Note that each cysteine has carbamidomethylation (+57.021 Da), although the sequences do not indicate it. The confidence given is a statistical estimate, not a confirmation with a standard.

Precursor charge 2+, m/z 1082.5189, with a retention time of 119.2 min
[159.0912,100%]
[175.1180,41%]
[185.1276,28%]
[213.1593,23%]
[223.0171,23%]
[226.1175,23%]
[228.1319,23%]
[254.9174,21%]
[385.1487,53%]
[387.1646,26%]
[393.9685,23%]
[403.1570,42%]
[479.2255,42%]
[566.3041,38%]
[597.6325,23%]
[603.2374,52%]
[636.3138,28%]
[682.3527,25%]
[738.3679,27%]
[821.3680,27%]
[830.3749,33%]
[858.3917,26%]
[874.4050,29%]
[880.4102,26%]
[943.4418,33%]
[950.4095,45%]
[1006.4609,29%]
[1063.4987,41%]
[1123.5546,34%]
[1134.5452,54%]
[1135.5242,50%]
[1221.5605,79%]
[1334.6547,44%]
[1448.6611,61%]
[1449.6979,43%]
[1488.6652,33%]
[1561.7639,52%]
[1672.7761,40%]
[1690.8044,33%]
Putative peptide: DTWAEINLSAIEENVSNMK
ID confidence: 99%
Mods: none; Mass error: +3.6 ppm; Share of listed intensity explained: 62%; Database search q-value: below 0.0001; Measured neutral mass: 2163.023 Da
Ions assigned: 159.09 (imm. W); 185.13 (internal-AI); 228.13 (internal-IN); 385.15 (b3-H2O); 387.16 (internal-WAE); 403.16 (b3); 479.23 (y4); 603.24 (b5); 821.37 (y7); 830.37 (b7); 943.44 (b8); 950.41 (y8); 1063.50 (y9); 1134.55 (y10); 1221.56 (y11); 1334.65 (y12); 1448.66 (y13); 1561.76 (y14); 1672.78 (y15-H2O); 1690.80 (y15)

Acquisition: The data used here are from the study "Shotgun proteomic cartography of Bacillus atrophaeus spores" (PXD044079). The biological source of the sample is Bacillus atrophaeus ATCC 9372. Sample details: strain: ATCC 9372; material: spores; extract: SDS-PAGE single band, trypsin digest. Enzyme used for proteolysis: trypsin. MS/MS acquired on Q Exactive HF.